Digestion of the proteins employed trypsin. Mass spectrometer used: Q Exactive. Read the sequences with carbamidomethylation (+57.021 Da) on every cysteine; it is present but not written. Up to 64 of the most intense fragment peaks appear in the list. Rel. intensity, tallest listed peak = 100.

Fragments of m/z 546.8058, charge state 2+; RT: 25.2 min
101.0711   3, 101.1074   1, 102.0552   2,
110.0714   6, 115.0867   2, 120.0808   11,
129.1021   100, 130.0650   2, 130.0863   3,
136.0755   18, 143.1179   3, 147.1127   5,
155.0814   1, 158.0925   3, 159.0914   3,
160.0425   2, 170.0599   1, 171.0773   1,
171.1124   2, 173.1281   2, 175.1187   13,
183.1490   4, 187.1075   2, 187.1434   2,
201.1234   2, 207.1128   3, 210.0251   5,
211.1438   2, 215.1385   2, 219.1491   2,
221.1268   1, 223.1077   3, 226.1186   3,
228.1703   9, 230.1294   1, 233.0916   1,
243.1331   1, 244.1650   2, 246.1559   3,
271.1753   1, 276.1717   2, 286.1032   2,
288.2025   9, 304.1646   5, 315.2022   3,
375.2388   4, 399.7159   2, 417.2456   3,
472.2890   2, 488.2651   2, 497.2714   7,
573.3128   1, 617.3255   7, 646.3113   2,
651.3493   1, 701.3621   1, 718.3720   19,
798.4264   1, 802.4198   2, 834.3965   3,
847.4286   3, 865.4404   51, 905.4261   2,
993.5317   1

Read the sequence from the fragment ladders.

The neutral mass is 1091.597 Da for the 2+ precursor at m/z 546.8058.

y series, reading in from the C-terminus, initial value water plus a proton (19.018):
y1 175.1187: +156.1009 = R
y2 288.2025: +113.0838 = L/I
y3 417.2456: +129.0431 = E
y5 617.3255: +200.0799 = perhaps A + E (order unknown)
y6 718.3720: +101.0465 = T
y7 865.4404: +147.0684 = F
y8 993.5317: +128.0913 = K
Remainder from the last y ion to MH+: 99.07 = V

Take a proton (1.007) as the start and read the b series from the N-terminus:
b2 228.1703: +227.1630 = perhaps K + V (order unknown)
b3 375.2388: +147.0685 = F

The steps fix VKFT<gap 200.0799>ELR, where a mass stands for residues that they leave open. L stands for leucine or isoleucine, which have the same mass.

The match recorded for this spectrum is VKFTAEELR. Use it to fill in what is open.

200.0799 Da is AE, whose residues add up to 200.080.
The whole peptide comes to 1091.598 Da, against 1091.597 measured.

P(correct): 0.99
Ions assigned:
mz,ion
101.1074,imm. K
102.0552,imm. E
120.0808,imm. F
158.0925,y1-NH3
175.1187,y1
211.1438,b2-NH3
228.1703,b2
271.1753,y2-NH3
288.2025,y2
375.2388,b3
417.2456,y3
488.2651,y8-H2O 2+
497.2714,y8 2+
617.3255,y5
718.3720,y6
847.4286,y7-H2O
865.4404,y7
993.5317,y8